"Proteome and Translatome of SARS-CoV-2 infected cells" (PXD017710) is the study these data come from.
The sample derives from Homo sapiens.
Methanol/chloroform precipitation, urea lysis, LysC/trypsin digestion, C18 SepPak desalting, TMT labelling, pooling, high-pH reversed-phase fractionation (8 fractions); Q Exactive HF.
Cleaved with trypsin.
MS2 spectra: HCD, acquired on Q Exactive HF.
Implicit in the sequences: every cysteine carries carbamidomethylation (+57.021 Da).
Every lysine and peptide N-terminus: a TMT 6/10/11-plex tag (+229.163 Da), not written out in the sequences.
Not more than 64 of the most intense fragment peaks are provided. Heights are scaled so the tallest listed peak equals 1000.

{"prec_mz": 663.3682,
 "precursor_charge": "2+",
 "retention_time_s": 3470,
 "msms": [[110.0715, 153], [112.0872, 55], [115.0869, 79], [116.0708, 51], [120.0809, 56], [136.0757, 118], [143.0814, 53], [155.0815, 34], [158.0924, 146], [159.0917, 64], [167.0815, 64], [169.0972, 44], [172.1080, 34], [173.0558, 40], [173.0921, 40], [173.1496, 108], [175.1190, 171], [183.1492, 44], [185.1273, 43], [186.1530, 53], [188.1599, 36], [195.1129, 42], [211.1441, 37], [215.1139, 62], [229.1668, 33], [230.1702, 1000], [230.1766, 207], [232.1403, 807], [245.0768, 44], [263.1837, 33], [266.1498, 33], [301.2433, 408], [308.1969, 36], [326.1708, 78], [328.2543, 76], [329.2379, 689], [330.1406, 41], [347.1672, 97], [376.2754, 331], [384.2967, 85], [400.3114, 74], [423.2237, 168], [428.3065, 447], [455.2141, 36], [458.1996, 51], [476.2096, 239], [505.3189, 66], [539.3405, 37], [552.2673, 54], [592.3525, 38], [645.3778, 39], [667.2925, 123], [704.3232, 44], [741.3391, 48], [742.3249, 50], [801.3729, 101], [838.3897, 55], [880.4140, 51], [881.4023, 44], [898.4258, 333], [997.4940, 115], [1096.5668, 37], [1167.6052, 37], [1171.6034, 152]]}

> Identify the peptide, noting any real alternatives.
VVPPLDEDGR
Confidence: 0.99
Could also be: nothing close

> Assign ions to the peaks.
{"immonium R-NH3": 112.0872, "y1-NH3": 158.0924, "DG internal": 173.0558, "y1": 175.1190, "PL-CO internal": 183.1492, "PP internal": 195.1129, "PL internal": 211.1441, "y2-NH3": 215.1139, "whole tag": 230.1702, "y2": 232.1403, "DE internal": 245.0768, "a1": 301.2433, "PPL internal": 308.1969, "PLD internal": 326.1708, "b1": 329.2379, "y3-NH3": 330.1406, "y3": 347.1672, "a2": 400.3114, "PPLD internal": 423.2237, "b2": 428.3065, "PLDE internal": 455.2141, "y4-H2O": 458.1996, "y4": 476.2096, "PPLDE internal": 552.2673, "PPLDED internal": 667.2925, "y6": 704.3232, "y7": 801.3729, "y8-H2O": 880.4140, "y8-NH3": 881.4023, "y8": 898.4258, "y9": 997.4940}